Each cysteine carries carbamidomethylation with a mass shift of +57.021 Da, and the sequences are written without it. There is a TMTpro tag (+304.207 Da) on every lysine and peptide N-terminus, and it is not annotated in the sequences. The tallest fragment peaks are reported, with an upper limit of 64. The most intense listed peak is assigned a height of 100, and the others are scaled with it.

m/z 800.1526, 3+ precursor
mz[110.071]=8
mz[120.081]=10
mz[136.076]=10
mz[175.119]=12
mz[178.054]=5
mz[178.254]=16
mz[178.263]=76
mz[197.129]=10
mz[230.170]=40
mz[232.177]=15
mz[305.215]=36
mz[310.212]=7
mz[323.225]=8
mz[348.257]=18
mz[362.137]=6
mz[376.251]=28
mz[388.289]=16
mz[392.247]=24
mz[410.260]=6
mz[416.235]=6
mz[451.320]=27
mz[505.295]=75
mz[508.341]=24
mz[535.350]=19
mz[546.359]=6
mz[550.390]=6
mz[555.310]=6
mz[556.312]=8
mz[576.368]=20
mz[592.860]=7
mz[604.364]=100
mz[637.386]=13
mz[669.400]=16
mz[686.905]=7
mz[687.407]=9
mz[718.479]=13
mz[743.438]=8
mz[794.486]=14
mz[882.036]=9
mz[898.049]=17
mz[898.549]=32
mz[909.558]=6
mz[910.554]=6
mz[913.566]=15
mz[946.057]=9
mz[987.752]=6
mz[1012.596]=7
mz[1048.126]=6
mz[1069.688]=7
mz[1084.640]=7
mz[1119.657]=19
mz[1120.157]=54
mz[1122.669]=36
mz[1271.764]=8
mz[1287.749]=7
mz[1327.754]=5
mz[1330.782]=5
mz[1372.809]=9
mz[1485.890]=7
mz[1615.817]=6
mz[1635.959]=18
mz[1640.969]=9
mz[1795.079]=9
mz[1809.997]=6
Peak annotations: 451.320 is y(1) +K, 508.341 is y(2) +G, 637.386 is y(3) +E, 1069.688 is y(4) +K, 535.350 is y(4)^2+, 592.860 is y(5)^2+ +D, 1271.764 is y(6) +S, 1372.809 is y(7) +T, 686.905 is y(7)^2+, 1485.890 is y(8) +L, 743.438 is y(8)^2+, 1795.079 is y(11) +PVL, 898.049 is y(11)^2+, 376.251 is b(1) +A, 505.295 is b(2) +E, 604.364 is b(3) +V, 913.566 is b(6) +PVL, 946.057 is b(12)^2+, 348.257 is a(1), 576.368 is a(3), 794.486 is p-NH3^3+, 197.129 is int(VP), 310.212 is int(PVL), 305.215 is cleaved tag, 687.407 is y(7)^2+ iso1, 898.549 is y(11)^2+ iso1
Possible sequences:
- AEVPVLLTSDKEGK - 99%
PTMs: only the fixed ones
Elemental formula: C89[13C]21H187N19[15N]6O32
Theoretical neutral mass: 2397.4301 Da
Precursor mass error: +2.5 ppm
Explained intensity: 51%
Bonds covered: 11 of 13
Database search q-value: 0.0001
Protein's organism: Mus musculus
Observed mass: 2397.436 Da

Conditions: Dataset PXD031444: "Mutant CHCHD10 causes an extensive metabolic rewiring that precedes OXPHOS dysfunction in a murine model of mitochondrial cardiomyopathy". The origin of the sample is Mus musculus. Conditions of this sample: material: heart. The sample was digested using trypsin. Which instrument and fragmentation? Orbitrap Fusion Lumos and HCD.